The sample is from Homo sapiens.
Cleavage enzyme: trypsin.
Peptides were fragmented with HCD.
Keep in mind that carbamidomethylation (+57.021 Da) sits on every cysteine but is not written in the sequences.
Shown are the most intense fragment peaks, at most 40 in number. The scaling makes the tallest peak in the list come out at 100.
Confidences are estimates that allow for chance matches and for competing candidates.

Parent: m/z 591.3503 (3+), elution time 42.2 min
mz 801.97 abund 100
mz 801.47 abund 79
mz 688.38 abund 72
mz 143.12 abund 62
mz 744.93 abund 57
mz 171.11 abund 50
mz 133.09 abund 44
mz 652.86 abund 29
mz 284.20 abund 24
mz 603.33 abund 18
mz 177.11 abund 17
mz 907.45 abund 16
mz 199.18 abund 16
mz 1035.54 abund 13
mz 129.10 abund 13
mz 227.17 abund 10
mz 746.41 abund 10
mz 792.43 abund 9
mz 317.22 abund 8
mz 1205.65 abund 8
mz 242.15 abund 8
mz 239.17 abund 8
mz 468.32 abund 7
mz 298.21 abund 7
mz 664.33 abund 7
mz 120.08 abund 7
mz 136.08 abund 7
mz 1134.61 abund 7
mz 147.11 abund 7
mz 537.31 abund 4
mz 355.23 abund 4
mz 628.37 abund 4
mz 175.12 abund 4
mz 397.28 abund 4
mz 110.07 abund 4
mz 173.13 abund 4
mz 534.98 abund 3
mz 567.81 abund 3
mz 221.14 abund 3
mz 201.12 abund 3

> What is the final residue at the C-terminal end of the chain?
Residue: lysine (K).

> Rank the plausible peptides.
1. AVLLAVAVKDKSMEGLK, very high

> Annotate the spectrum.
[(129.10, "y1-H2O+"), (143.12, "a2+"), (147.11, "y1+"), (171.11, "b2+"), (199.18, "LL-CO internal"), (227.17, "LL internal"), (242.15, "AVA internal"), (284.20, "b3+"), (298.21, "LLA internal"), (317.22, "y3+"), (355.23, "LAVA internal"), (397.28, "b4+"), (468.32, "b5+"), (567.81, "y10++"), (603.33, "y11++"), (652.86, "y12++"), (664.33, "y6+"), (688.38, "y13++"), (744.93, "y14++"), (792.43, "y7+"), (801.47, "y15++"), (801.97, "y15++ 13C"), (907.45, "y8+"), (1035.54, "y9+"), (1134.61, "y10+"), (1205.65, "y11+")]

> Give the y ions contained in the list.
y1, y3, y6, y7, y8, y9, y10, y11, y12, y13, y14 and y15.

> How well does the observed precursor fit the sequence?
From the calculated m/z, 591.3499, an error of +0.7 ppm follows.

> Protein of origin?
Proteasome assembly chaperone 3 (PSMG3, Q9BT73), residues 94 to 110.